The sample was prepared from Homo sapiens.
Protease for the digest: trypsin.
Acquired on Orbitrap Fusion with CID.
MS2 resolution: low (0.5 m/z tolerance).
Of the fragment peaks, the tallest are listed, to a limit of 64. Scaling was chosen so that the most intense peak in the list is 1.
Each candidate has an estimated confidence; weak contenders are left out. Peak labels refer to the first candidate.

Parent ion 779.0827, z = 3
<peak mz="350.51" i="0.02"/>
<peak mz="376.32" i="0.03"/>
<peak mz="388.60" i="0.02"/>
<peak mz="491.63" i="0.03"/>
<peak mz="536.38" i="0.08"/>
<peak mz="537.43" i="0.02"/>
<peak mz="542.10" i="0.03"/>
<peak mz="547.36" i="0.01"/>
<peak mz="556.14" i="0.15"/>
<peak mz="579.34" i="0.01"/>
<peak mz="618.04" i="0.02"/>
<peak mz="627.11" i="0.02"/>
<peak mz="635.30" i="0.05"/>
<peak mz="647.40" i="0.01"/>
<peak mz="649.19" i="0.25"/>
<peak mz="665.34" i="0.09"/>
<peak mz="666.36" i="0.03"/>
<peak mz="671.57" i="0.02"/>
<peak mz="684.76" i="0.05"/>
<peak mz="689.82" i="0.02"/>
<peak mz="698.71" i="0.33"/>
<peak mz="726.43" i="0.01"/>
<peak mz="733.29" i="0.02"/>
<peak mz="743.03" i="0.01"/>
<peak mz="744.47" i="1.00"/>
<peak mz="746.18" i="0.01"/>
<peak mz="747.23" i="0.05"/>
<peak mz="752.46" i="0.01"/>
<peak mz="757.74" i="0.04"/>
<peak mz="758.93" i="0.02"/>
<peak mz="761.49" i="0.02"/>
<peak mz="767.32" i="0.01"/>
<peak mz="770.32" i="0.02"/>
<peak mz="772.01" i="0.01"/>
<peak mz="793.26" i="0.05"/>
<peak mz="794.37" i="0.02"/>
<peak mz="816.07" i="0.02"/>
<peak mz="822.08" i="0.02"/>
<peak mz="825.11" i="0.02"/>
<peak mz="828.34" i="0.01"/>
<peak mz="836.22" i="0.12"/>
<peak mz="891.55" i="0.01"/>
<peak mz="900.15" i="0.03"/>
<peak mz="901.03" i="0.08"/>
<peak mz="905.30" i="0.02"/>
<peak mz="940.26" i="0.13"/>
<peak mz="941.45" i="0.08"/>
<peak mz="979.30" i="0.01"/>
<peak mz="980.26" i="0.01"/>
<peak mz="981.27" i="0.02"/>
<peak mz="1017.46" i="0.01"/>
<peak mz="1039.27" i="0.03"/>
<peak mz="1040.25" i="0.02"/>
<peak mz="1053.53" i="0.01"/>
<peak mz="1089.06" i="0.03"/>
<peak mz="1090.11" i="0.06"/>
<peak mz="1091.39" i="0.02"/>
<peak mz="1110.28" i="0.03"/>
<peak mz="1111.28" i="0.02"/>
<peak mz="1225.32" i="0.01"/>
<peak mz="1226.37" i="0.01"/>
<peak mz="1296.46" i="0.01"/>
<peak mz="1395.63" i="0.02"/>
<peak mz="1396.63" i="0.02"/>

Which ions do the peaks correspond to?
376.32 is y1, 536.38 is y2, 537.43 is y2 isotope, 556.14 is b8^2+, 649.19 is b9^2+, 665.34 is y3, 666.36 is y3 isotope, 698.71 is b10^2+, 793.26 is y4, 794.37 is y4 isotope, 836.22 is b12^2+ or b6-17, 940.26 is y5, 941.45 is y5 isotope, 981.27 is b7, 1039.27 is y6, 1040.25 is y6 isotope, 1395.63 is b10, 1396.63 is b10 isotope

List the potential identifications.
[+229.1629]-LRAEGPQEWVFQEC[+57.0215]K[+229.1629]
Confidence: 99%